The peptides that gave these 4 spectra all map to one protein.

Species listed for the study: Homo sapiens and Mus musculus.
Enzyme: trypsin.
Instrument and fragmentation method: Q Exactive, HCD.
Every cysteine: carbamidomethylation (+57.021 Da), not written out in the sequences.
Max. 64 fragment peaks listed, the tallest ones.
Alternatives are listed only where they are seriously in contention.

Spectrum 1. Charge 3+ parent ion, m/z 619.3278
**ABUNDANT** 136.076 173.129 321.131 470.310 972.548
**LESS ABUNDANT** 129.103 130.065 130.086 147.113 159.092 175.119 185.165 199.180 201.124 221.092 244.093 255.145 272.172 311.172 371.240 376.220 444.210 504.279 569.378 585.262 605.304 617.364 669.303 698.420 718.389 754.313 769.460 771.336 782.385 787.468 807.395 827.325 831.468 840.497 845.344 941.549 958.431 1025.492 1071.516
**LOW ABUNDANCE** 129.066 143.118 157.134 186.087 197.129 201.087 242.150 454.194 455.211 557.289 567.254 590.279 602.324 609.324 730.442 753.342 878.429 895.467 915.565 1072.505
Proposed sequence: QQDVNWLGQGLIQSAAK - high
Assignments:
mz,ion
129.103,y1-H2O
130.086,y1-NH3
147.113,y1
159.092,imm(W)
201.124,y2-NH3
376.220,y4
454.194,b4-NH3
504.279,y5
567.254,b5-H2O
585.262,b5
617.364,y6
730.442,y7
754.313,b6-NH3
769.460,y8-H2O
771.336,b6
787.468,y8
972.548,y10
Probable second peptide in the scan: TVNELQNLTAAEVVVPR, 3+, precursor 618.34. Ions: y1 175.119, y2 272.172, y3 371.240, b4 444.210, y4 470.310, y5 569.378, y6 698.420, y8 840.497, y9 941.549

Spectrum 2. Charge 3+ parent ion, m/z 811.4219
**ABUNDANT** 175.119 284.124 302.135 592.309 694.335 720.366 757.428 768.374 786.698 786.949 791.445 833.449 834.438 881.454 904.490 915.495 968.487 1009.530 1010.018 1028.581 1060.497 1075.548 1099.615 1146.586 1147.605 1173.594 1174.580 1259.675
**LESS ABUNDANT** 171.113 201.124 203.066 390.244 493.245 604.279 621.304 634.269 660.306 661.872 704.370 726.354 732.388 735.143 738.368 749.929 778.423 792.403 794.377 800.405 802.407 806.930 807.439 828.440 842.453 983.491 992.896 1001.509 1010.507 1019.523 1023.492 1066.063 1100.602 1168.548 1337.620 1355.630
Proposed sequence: DSVICEDKLILAGNALQSDSKR - high
Assignments:
mz,ion
175.119,y1
203.066,b2
284.124,b3-H2O
302.135,b3
390.244,y3
592.309,y5
720.366,y6
800.405,b15^2
833.449,y7
904.490,y8
1001.509,y9-NH3
1009.530,y18^2
1060.497,b9
1066.063,y19^2
1075.548,y10
1146.586,y11
1173.594,b10
1259.675,y12

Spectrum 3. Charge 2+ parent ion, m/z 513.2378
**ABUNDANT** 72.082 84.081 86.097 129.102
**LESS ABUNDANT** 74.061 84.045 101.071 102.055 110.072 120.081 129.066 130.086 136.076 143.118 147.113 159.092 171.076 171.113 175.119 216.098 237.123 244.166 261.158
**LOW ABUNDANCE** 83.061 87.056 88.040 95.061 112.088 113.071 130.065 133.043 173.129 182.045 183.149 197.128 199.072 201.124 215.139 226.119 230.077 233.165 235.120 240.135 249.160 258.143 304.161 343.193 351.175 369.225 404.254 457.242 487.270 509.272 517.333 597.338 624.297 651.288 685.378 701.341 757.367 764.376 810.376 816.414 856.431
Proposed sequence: TNWDTFNK - high
Assignments:
mz,ion
74.061,a1
84.081,imm(K-NH3)
87.056,imm(N)
88.040,imm(D)
120.081,imm(F)
129.102,y1-H2O
130.086,y1-NH3
147.113,y1
159.092,imm(W)
199.072,b2-NH3
216.098,b2
261.158,y2
509.272,y4
624.297,y5
810.376,y6

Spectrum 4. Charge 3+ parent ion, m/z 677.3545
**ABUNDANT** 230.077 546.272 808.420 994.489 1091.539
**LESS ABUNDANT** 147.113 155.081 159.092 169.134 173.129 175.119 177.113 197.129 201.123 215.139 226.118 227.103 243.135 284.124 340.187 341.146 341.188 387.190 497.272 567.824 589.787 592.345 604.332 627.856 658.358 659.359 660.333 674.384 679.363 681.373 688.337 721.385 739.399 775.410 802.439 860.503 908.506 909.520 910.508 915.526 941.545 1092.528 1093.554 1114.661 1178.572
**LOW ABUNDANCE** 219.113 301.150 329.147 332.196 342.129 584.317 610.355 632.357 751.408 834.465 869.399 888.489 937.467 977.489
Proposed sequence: TGPQLLELSPGEGFSIQEK - high
Assignments:
mz,ion
147.113,y1
284.124,int. PGE
341.146,int. PGEG
387.190,y3-NH3
497.272,b5
546.272,y10^2
589.787,y11^2
592.345,b6-H2O
604.332,y5
610.355,b6
721.385,b7-H2O
739.399,b7
751.408,y6
808.420,y7
834.465,b8-H2O
937.467,y8
994.489,y9
1091.539,y10
1178.572,y11

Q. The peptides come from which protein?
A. Dystonin (DST, Q03001, Homo sapiens).